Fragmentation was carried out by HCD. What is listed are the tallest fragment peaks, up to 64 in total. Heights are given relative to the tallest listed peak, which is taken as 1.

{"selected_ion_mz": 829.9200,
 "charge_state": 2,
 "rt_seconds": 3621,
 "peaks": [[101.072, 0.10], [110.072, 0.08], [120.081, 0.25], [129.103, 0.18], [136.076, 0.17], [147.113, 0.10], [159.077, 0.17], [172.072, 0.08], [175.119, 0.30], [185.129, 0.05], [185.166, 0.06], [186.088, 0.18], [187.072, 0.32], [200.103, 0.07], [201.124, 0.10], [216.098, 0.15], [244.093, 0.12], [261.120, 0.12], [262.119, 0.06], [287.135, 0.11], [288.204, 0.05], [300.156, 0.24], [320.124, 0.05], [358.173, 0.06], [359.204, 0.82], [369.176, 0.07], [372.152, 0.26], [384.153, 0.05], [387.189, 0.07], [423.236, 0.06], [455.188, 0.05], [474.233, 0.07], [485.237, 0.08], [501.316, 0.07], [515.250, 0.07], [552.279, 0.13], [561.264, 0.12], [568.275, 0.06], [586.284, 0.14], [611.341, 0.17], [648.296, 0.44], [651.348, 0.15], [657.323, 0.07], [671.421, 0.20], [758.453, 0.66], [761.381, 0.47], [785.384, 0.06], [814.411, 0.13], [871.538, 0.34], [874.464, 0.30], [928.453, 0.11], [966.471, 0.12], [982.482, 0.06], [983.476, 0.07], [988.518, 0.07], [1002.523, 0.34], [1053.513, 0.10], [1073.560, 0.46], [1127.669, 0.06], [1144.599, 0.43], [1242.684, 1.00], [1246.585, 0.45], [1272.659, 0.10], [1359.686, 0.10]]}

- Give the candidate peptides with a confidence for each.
  ADISQAAQILSSDPSR - 99%

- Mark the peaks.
  Q immonium	101.072
a2	159.077
y1	175.119
b2	187.072
QA internal	200.103
IS internal	201.124
SQ internal	216.098
SQA internal	287.135
b3	300.156
SQAA internal	358.173
y3	359.204
b4-18	369.176
b4	387.189
y4	474.233
b5	515.250
y5	561.264
b6-18	568.275
b6	586.284
y6	648.296
b7	657.323
y7	761.381
b8	785.384
y8	874.464
y9	1002.523
y10	1073.560
y11	1144.599
y12	1272.659
y13	1359.686

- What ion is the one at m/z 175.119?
  m/z 175.119 is y1: the last residue (R), charge 1+.

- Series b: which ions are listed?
  b2, b3, b4, b5, b6, b7 and b8.

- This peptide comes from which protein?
  Lamina-associated polypeptide 2, isoform alpha (TMPO, P42166), residues 595 to 610.